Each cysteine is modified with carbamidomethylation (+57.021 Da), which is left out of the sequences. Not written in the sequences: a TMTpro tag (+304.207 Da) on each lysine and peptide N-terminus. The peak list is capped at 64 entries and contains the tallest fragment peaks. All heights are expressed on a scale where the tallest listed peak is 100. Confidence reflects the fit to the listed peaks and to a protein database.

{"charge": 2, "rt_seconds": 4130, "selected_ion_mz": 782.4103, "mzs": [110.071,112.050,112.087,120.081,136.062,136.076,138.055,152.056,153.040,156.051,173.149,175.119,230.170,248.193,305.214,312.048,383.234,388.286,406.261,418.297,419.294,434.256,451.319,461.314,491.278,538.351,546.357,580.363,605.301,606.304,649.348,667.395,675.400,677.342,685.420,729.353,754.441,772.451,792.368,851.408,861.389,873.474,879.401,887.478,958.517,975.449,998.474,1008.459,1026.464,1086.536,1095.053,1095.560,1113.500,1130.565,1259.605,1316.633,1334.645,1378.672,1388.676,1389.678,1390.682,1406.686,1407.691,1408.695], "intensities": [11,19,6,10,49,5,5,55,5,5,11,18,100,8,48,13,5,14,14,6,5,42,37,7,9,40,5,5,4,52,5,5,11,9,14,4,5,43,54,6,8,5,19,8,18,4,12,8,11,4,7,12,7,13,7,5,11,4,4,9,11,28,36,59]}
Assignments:
y1 +K	451.319
y2 +S	538.351
y3 +F	685.420
y4 +S	772.451
y5 +D	887.478
y6 +A	958.517
y8 +GD	1130.565
b1 +E	434.256
b2 +G	491.278
b3 +D	606.304
b4 +A	677.342
b5 +D	792.368
b6 +S	879.401
b7 +F	1026.464
b8 +S	1113.500
y4-18	754.441
b6-18	861.389
b7-18	1008.459
a1	406.261
a4	649.348
a6	851.408
a7	998.474
imm(F)	120.081
tag ion	305.214
Leading candidate: EGDADSFSK 99%
Modified residues: only the fixed ones | Theoretical neutral mass: 1562.8073 Da | Mass error: -0.8 ppm | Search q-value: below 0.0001 | From protein: Oligophrenin-1 (OPHN1, O60890) | Protein positions: 719-727 | Organism: Homo sapiens | Precursor neutral mass: 1562.806 Da

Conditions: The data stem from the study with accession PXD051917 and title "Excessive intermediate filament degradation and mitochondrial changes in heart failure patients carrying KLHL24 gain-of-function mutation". The biological source of the sample is Homo sapiens. Proteins were cut into peptides with trypsin. Instrument: Orbitrap Exploris 480 (fragmentation by HCD).